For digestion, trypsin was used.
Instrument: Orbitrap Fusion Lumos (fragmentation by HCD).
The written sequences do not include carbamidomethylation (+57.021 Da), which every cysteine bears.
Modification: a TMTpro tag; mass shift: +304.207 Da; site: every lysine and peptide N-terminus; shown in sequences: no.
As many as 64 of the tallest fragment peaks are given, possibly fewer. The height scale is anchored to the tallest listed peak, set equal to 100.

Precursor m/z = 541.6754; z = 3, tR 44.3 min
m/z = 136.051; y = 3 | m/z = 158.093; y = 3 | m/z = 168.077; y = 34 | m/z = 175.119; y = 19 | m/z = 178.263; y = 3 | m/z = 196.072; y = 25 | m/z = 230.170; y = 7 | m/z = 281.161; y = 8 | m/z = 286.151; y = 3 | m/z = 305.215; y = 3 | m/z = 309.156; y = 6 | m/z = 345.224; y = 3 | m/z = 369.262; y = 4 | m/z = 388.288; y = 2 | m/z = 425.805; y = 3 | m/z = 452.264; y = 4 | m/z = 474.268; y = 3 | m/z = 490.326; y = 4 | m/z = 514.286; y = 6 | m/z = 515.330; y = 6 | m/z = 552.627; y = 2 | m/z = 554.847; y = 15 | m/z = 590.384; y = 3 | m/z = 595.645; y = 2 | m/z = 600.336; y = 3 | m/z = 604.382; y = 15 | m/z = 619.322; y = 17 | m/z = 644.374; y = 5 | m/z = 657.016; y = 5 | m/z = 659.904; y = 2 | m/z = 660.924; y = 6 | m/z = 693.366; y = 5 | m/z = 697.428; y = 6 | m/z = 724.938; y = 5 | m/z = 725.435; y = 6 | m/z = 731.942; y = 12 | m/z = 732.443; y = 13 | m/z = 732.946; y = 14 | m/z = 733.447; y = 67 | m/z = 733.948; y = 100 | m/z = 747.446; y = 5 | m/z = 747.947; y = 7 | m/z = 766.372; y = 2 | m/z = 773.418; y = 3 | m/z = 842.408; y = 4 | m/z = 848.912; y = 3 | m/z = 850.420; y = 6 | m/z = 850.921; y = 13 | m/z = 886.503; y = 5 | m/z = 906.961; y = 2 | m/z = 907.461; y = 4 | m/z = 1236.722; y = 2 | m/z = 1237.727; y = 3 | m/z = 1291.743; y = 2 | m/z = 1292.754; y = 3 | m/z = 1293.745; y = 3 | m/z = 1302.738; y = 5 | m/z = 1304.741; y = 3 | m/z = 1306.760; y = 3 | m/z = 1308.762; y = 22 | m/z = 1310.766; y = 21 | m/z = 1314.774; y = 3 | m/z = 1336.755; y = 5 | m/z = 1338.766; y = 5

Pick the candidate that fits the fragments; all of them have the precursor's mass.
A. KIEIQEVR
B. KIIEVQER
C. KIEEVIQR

The answer is C. b and y ions matched: 8 for A, 6 for B and 11 for C.

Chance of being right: 0.99
Peak labels: 158.093 = y1-17, 175.119 = y1, 286.151 = y2-17, 305.215 = cleaved tag, 369.262 = b1^2+, 425.805 = b2^2+, 490.326 = b3^2+, 515.330 = y4, 554.847 = b4^2+, 604.382 = b5^2+, 644.374 = y5, 660.924 = b6^2+, 773.418 = y6, 886.503 = y7